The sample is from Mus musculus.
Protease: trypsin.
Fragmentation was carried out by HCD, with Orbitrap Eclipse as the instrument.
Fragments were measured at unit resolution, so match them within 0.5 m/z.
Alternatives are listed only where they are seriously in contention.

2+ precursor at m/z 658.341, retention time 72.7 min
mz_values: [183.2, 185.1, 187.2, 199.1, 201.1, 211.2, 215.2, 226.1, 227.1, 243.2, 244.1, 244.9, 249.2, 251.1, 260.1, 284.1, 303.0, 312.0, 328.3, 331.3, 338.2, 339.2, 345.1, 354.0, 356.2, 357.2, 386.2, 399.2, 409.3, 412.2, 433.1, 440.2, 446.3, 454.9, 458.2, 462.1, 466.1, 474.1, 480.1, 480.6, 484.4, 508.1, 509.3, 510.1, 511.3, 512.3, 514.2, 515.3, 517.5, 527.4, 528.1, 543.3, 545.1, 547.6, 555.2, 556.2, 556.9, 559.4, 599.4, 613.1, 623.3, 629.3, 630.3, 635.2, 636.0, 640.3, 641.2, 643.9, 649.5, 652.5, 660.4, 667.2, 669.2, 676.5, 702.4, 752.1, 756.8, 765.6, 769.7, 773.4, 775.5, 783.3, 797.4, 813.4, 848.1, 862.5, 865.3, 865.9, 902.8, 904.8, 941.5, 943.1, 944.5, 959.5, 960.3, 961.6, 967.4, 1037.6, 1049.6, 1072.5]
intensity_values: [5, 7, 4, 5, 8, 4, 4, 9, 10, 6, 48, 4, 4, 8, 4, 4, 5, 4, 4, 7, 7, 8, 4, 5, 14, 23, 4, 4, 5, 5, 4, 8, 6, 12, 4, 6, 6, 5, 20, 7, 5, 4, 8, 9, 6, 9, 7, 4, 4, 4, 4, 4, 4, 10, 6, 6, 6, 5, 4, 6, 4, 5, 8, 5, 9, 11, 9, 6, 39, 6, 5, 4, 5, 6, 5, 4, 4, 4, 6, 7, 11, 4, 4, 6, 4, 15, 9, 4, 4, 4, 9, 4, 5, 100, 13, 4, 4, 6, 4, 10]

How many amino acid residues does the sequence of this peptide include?
Residues: 12.

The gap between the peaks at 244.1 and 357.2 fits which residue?
Peak-to-peak difference 113.1; matches leucine or isoleucine (L/I), residue mass 113.1.

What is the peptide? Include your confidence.
QDIPSSLEDALK (very strong, 98%)

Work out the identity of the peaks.
331.3  y3+
446.3  y4+
775.5  y7+
862.5  y8+
959.5  y9+
1072.5  y10+
244.1  b2+
357.2  b3+
243.2  y2-NH3+
941.5  y9-H2O+
226.1  b2-H2O+
227.1  b2-NH3+
339.2  b3-H2O+
967.4  b9-H2O+
649.5  prec-H2O++